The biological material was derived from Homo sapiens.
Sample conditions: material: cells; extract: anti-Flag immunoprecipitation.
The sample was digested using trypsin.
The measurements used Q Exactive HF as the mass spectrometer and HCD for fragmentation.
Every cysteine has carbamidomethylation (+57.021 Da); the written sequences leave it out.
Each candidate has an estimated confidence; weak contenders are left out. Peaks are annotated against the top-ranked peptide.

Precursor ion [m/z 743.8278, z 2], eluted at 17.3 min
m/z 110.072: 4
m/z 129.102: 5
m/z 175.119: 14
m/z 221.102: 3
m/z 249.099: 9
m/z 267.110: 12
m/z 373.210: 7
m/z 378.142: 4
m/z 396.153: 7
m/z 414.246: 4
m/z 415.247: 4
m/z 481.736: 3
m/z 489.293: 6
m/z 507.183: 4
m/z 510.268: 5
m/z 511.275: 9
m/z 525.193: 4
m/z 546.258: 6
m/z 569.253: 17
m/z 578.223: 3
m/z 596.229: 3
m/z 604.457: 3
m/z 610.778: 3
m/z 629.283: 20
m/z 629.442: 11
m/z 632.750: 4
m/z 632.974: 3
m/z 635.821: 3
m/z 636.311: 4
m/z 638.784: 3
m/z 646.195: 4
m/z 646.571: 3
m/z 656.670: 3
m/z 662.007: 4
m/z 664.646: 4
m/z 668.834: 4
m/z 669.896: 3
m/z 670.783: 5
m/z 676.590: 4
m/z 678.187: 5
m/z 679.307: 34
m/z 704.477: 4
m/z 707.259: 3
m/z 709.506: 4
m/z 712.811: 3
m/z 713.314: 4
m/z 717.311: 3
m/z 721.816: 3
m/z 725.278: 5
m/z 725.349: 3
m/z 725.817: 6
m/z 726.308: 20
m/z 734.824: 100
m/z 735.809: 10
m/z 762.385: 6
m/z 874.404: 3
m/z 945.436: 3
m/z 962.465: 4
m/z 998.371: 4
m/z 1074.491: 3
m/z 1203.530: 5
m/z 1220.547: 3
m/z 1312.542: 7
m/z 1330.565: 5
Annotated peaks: 110.07 is immonium H, 175.12 is y1, 249.10 is b2-H2O, 267.11 is b2, 378.14 is b3-H2O, 396.15 is b3, 481.74 is y9++, 489.29 is y4, 507.18 is b4-H2O, 525.19 is b4, 546.26 is y10++, 578.22 is b5-H2O, 596.23 is b5, 610.78 is y11++, 679.31 is y12++, 707.26 is b6-H2O, 725.28 is b6, 734.82 is parent-H2O++, 762.39 is y7, 874.40 is y8-NH3, 945.44 is y9-NH3, 962.47 is y9, 998.37 is b9, 1074.49 is y10-NH3, 1203.53 is y11-NH3, 1220.55 is y11, 1312.54 is b12
Potential peptides:
1. EHEEAESGEGTRR, probability 0.99
Mods: none; Molecular formula: C57H91N21O26; Precursor mass error: -2.3 ppm; Intensity explained: 56%; Bonds covered: 8 of 12; Measured neutral mass: 1485.641 Da